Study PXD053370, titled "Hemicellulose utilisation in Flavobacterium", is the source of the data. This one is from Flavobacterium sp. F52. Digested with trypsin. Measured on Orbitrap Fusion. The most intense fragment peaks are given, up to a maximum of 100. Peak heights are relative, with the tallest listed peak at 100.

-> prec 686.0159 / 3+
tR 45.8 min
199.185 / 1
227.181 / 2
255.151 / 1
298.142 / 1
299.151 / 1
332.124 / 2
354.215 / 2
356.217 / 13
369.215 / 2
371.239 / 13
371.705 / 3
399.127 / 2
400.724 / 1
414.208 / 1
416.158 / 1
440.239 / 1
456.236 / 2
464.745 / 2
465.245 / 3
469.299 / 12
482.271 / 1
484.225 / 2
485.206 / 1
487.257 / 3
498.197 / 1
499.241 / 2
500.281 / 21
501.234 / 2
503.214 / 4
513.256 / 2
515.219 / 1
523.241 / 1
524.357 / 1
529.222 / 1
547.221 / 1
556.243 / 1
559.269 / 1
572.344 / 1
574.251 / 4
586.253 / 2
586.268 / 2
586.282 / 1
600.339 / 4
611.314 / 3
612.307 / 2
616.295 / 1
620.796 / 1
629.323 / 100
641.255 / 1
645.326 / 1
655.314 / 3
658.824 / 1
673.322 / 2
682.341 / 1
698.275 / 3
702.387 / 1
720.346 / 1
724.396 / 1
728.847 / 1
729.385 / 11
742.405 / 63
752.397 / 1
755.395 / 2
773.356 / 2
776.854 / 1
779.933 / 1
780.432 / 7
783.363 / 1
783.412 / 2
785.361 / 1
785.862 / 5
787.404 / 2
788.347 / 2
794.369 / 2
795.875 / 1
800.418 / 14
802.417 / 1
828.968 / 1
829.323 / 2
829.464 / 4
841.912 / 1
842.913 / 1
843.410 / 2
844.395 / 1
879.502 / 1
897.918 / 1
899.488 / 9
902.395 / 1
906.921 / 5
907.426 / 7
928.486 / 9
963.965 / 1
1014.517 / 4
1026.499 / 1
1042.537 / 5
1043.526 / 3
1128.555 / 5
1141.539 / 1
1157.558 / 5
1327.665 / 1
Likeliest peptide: IIELMEAVDNWIEEPVR (99%)
Calculated mass: 2055.0347 Da
Mass error: -4.3 ppm
Bonds covered: 12 of 16
Source protein: Elongation factor Tu (tuf, A0A444W185)
Neutral mass: 2055.026 Da
Stretches of unproven order: I1-E3, P15-R17
Peaks accounted for: 371.24 y3; 500.28 y4; 629.32 y5; 742.41 y6; 371.71 y6 2+; 928.49 y7; 464.75 y7 2+; 1042.54 y8; 1157.56 y9; 1327.67 y11; 728.85 y12 2+; 794.37 y13 2+; 356.22 b3; 469.30 b4; 600.34 b5; 729.39 b6; 800.42 b7; 899.49 b8; 1014.52 b9; 1128.56 b10; 354.22 y3-NH3; 482.27 y4-H2O; 611.31 y5-H2O; 612.31 y5-NH3; 724.40 y6-H2O; 456.24 y7-NH3 2+; 513.26 y8-NH3 2+; 720.35 y12-NH3 2+; 785.36 y13-H2O 2+; 785.86 y13-NH3 2+; 841.91 y14-H2O 2+; 906.92 y15-NH3 2+; 572.34 a5; 332.12 int. MEA; 416.16 int. DNW; 487.26 int. IELM; 503.21 int. ELME; 907.43 y15-NH3 2+ iso1